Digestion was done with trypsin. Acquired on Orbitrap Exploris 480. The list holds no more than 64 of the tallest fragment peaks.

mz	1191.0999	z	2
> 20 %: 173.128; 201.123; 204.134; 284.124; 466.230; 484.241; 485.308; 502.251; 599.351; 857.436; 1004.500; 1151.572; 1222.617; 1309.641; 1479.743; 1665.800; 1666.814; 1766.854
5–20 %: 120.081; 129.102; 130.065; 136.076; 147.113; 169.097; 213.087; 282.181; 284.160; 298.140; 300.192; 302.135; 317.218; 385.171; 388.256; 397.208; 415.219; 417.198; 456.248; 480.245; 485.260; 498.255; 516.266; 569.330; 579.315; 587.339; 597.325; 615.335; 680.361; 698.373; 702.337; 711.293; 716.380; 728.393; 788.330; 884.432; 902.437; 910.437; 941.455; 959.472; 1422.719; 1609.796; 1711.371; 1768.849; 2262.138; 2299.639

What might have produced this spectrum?
SIVDSITGEGLSAFFEENPAIGK (confidence 99%)

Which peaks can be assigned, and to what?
{"y1+": 147.113, "y2+": 204.134, "y3+": 317.218, "y4+": 388.256, "y5+": 485.308, "y6+": 599.351, "y7+": 728.393, "y8+": 857.436, "y9+": 1004.500, "y10+": 1151.572, "y11+": 1222.617, "y12+": 1309.641, "y13+": 1422.719, "y14+": 1479.743, "y16+": 1665.800, "y17+": 1766.854, "b2+": 201.123, "b3+": 300.192, "b4+": 415.219, "b5+": 502.251, "b6+": 615.335, "b7+": 716.380, "b9+": 902.437, "b10+": 959.472, "y1-H2O+": 129.102, "b3-H2O+": 282.181, "b4-H2O+": 397.208, "b5-H2O+": 484.241, "b6-H2O+": 597.325, "b7-H2O+": 698.373, "b9-H2O+": 884.432, "b10-H2O+": 941.455, "a2+": 173.128, "a6+": 587.339, "internal PA": 169.097, "internal VDS-H2O": 284.124, "internal VDS": 302.135, "internal DSIT": 417.198, "F immonium": 120.081, "y16+ 13C": 1666.814}

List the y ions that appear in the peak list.
y1, y2, y3, y4, y5, y6, y7, y8, y9, y10, y11, y12, y13, y14, y16 and y17.

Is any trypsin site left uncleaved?
No, none.